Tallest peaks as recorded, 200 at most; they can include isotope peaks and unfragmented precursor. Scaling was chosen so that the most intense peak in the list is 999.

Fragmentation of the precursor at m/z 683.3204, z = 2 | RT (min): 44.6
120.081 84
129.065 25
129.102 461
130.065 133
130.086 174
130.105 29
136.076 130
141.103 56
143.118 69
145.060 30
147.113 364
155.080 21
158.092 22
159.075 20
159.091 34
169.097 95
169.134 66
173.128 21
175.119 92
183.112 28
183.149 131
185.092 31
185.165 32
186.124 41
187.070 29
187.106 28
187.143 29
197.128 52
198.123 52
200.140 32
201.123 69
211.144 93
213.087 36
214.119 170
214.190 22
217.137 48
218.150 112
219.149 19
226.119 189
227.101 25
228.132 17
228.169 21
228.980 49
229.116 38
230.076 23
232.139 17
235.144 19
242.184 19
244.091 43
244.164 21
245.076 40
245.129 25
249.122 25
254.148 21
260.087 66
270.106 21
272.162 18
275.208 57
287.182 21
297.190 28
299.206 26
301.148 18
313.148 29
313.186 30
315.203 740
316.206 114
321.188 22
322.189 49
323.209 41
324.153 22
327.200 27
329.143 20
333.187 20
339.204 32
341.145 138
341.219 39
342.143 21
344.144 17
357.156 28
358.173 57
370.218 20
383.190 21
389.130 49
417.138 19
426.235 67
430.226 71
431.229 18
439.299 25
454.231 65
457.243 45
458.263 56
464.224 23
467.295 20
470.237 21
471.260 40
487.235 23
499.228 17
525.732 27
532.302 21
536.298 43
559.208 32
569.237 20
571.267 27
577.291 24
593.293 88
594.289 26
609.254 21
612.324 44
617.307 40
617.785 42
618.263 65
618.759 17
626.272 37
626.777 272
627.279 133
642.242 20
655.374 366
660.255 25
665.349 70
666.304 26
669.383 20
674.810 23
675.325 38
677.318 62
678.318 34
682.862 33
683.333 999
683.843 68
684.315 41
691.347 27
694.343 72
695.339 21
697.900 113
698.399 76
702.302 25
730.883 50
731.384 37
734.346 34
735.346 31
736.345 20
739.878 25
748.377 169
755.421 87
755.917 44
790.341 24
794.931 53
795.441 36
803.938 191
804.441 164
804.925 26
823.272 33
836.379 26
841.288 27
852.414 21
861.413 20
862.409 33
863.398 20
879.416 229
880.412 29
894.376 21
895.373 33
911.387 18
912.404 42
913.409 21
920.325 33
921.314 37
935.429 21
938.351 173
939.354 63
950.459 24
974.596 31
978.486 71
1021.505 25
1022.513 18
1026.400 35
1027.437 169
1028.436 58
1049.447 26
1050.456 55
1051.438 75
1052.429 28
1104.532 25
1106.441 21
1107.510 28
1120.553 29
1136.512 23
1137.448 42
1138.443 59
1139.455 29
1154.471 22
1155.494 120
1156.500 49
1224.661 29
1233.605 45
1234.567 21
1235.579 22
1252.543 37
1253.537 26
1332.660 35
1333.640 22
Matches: {"LPQDW[Dioxidation]TYDPAK": "good, 90%"}
Modifications: dioxidation on W5; Explained intensity: 35%; Cleavages seen: 10 of 10; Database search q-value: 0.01; Order taken from the database: none
Ions assigned:
y1-18 129.102
y1-17 130.086
y1-18 13C 130.105
imm Y 136.076
y1 147.113
imm W 159.091
a2 183.149
y2-18 200.140
y2-17 201.123
b2 211.144
y2 218.150
y3-18 297.190
y3 315.203
y3 13C 316.206
b3 339.204
int. PQD 341.145
a4 426.235
y4 430.226
y4 13C 431.229
b4 454.231
y5 593.293
y10-17^2+ 618.263
y10-17^2+ 13C 618.759
y10^2+ 626.777
y10^2+ 13C 627.279
precursor-17^2+ 674.810
y6-17 677.318
y6-17 13C 678.318
y6 694.343
y7 912.404
y7 13C 913.409
y8 1027.437
y8 13C 1028.436
b8 1051.438
y9 1155.494
y9 13C 1156.500
y10 1252.543
y10 13C 1253.537

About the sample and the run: Sample details: organism: Metallosphaera javensis; material: whole cells; treatment: none (host monoculture). Protein digestion was performed with trypsin. Fragmentation was carried out by HCD, with Orbitrap Exploris 480 as the instrument.